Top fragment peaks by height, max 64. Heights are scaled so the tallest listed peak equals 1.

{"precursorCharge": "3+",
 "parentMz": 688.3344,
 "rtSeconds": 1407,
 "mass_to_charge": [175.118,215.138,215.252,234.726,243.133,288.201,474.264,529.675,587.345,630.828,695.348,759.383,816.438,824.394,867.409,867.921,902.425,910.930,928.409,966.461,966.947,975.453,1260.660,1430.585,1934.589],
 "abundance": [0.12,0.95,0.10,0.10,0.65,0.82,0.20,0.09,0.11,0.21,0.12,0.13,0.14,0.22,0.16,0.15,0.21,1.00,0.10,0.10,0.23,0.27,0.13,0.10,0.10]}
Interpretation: IESSEQESNDKQTIADLR
Conf.: 99%
Formula: C83H139N25O36
Monoisotopic mass: 2061.9815 Da
Precursor mass error: -0.0 ppm
Bonds covered: 10 of 17
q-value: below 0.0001
Taxon: Caenorhabditis elegans
Order not fixed by the main ion series: S4-E5, S8-T13, A15-D16
Marked peaks:
mz,ion
175.118,y1
215.138,a2
243.133,b2
288.201,y2
474.264,y4
587.345,y5
630.828,y11++
695.348,y12++
759.383,y13++
867.409,y15++
902.425,y16-NH3++
910.930,y16++
966.947,y17-NH3++
975.453,y17++
1260.660,y11

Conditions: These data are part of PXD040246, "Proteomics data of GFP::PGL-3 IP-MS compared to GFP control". This sample is of Caenorhabditis elegans origin. Sample conditions: material: embryos; treatment: heat stress (26 °C); extract: GFP-Trap immunoprecipitation. Digestion enzyme: trypsin. Instrument used: Orbitrap Exploris 480. Fragmentation used: HCD.